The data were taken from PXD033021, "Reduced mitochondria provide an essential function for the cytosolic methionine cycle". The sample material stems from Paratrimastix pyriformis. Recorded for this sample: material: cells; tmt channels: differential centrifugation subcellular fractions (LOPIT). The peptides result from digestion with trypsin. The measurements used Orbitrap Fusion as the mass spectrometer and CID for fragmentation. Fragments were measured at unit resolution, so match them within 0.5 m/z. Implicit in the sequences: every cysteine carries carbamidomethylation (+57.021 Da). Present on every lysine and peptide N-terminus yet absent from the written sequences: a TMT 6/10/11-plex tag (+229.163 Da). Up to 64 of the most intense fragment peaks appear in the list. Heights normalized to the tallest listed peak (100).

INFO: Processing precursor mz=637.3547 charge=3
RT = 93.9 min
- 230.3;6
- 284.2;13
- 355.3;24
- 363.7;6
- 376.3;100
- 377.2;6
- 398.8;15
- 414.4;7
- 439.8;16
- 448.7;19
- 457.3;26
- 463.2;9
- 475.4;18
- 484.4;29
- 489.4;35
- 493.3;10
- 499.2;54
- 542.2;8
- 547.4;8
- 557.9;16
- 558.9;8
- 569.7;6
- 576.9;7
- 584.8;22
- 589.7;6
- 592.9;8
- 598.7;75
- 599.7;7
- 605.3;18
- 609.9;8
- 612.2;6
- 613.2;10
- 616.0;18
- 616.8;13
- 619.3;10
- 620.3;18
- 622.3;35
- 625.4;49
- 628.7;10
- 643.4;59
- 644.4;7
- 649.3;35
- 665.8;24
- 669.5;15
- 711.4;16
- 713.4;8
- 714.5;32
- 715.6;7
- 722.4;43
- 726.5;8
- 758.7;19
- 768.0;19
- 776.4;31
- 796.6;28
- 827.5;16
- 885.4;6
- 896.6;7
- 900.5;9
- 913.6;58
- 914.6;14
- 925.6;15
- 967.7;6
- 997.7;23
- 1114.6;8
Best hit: VAVVAGTSAEM[Oxidation]CLK
Estimated probability: 99%
Alternative assignments: n/a
Calculated monoisotopic mass: 1909.0419 Da
Matched intensity: 41%
Protein's organism: Paratrimastix pyriformis
Precursor neutral mass: 1909.042 Da
Peak identities:
- 230.3;6 [unassigned]
- 284.2;13 [unassigned]
- 355.3;24 [unassigned]
- 363.7;6 [b6^2]
- 376.3;100 [y1]
- 377.2;6 [y1 isotope]
- 398.8;15 [y4^2]
- 414.4;7 [b7^2]
- 439.8;16 [unassigned]
- 448.7;19 [unassigned]
- 457.3;26 [unassigned]
- 463.2;9 [y5^2]
- 475.4;18 [unassigned]
- 484.4;29 [b9-H2O^2]
- 489.4;35 [y2]
- 493.3;10 [b9^2]
- 499.2;54 [b3]
- 542.2;8 [y7^2]
- 547.4;8 [unassigned]
- 557.9;16 [b10^2]
- 558.9;8 [unassigned]
- 569.7;6 [unassigned]
- 576.9;7 [unassigned]
- 584.8;22 [unassigned]
- 589.7;6 [unassigned]
- 592.9;8 [y8^2]
- 598.7;75 [unassigned]
- 599.7;7 [unassigned]
- 605.3;18 [unassigned]
- 609.9;8 [unassigned]
- 612.2;6 [y9-H2O^2]
- 613.2;10 [unassigned]
- 616.0;18 [unassigned]
- 616.8;13 [unassigned]
- 619.3;10 [unassigned]
- 620.3;18 [unassigned]
- 622.3;35 [b11-H2O^2]
- 625.4;49 [unassigned]
- 628.7;10 [unassigned]
- 643.4;59 [unassigned]
- 644.4;7 [unassigned]
- 649.3;35 [y3]
- 665.8;24 [unassigned]
- 669.5;15 [b5]
- 711.4;16 [b12^2]
- 713.4;8 [unassigned]
- 714.5;32 [unassigned]
- 715.6;7 [unassigned]
- 722.4;43 [unassigned]
- 726.5;8 [b6]
- 758.7;19 [unassigned]
- 768.0;19 [b13^2]
- 776.4;31 [unassigned]
- 796.6;28 [y4]
- 827.5;16 [b7]
- 885.4;6 [unassigned]
- 896.6;7 [b8-H2O]
- 900.5;9 [unassigned]
- 913.6;58 [unassigned]
- 914.6;14 [unassigned]
- 925.6;15 [y5]
- 967.7;6 [b9-H2O]
- 997.7;23 [unassigned]
- 1114.6;8 [b10]